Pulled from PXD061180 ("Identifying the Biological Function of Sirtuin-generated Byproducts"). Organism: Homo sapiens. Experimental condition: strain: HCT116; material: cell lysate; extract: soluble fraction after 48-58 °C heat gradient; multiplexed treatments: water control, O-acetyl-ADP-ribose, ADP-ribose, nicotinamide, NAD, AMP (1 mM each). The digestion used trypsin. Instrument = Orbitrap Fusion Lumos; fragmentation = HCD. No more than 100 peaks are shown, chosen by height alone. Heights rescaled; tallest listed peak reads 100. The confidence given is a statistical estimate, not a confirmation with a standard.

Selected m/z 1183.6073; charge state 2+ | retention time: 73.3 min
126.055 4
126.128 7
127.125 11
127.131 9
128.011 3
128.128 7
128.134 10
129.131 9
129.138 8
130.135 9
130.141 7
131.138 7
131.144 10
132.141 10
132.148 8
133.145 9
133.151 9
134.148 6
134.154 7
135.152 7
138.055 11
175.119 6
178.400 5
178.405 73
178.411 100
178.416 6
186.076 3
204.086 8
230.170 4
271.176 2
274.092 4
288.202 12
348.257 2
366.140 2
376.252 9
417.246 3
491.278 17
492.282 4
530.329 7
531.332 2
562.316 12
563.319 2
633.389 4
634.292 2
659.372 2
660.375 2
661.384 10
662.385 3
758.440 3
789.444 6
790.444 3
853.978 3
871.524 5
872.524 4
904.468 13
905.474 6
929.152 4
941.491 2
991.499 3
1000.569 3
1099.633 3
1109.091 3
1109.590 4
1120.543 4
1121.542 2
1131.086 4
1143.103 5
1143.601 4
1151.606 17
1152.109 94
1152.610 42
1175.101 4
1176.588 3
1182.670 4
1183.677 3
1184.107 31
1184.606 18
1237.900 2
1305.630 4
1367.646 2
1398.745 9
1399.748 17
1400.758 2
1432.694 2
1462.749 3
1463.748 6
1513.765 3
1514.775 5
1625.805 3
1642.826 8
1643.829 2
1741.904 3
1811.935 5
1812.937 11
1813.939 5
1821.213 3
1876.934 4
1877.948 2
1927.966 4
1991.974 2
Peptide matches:
- (tmtpro)-ADAVQDSEM(ox)VELVELEIR, probability 99%
Chemical formula: C94[13C]7H169N23[15N]2O37S | Calculated monoisotopic mass: 2365.2007 Da | Matched intensity: 40% | Protein: Elongation factor Tu, mitochondrial (TUFM, P49411) | Position in protein: 186-203 | Organism: Homo sapiens | Observed mass: 2365.200 Da
Marked peaks:
175.119	y1 +R
288.202	y2 +I
417.246	y3 +E
530.329	y4 +L
659.372	y5 +E
758.440	y6 +V
871.524	y7 +L
1000.569	y8 +E
1099.633	y9 +V
1462.749	y12 +SEM(ox)
376.252	b1 +(tmtpro)-A
491.278	b2 +D
562.316	b3 +A
661.384	b4 +V
789.444	b5 +Q
904.468	b6 +D
991.499	b7 +S
1120.543	b8 +E
271.176	y2-NH3
1182.670	y10-CH4SO
1398.745	y12-CH4SO
1513.765	y13-CH4SO
1811.935	y16-CH4SO
348.257	a1
633.389	a4
1151.606	prec-CH4SO^2+
1175.101	prec-NH3^2+
126.128	tag reporter
127.125	tag reporter
127.131	tag reporter
128.128	tag reporter
128.134	tag reporter
129.131	tag reporter
129.138	tag reporter
130.135	tag reporter
130.141	tag reporter
131.138	tag reporter
131.144	tag reporter
132.141	tag reporter
132.148	tag reporter
133.145	tag reporter
133.151	tag reporter
134.148	tag reporter
134.154	tag reporter
135.152	tag reporter
492.282	b2 iso1
531.332	y4 iso1
563.319	b3 iso1
662.385	b4 iso1
790.444	b5 iso1
872.524	y7 iso1
905.474	b6 iso1
1121.542	b8 iso1
1183.677	y10-CH4SO iso1